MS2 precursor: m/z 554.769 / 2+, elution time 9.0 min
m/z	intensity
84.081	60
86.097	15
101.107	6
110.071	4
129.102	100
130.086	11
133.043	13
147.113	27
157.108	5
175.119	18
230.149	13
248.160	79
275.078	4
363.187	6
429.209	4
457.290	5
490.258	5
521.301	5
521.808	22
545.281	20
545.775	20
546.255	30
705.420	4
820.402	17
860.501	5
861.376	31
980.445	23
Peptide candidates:
1. KC(cam)NETLDTK (99%)
Mods: carbamidomethylation on C2; Formula: C44H77N13O18S; Calculated monoisotopic mass: 1107.5230 Da; Matched intensity: 75%; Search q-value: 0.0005; Observed mass: 1107.523 Da; Residues whose order the peaks leave open: K1-C2, N3-L6
What each peak is:
- 129.10: y1-H2O
- 248.16: y2
- 84.08: Imm-K-NH3
- 861.38: b7
- 546.26: prec-NH3^2+
- 147.11: y1
- 820.40: y7
- 86.10: Imm-L/I
- 133.04: Imm-C(cam)
- 230.15: y2-H2O
- 130.09: y1-NH3
- 363.19: y3
- 101.11: a1
- 275.08: int C(cam)N

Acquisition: Sampled organism(s): Nasonia vitripennis. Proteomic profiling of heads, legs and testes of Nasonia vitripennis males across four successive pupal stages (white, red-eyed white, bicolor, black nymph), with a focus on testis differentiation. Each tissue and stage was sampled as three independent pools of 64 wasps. Protease used: trypsin. Analysis was carried out on Q Exactive HF.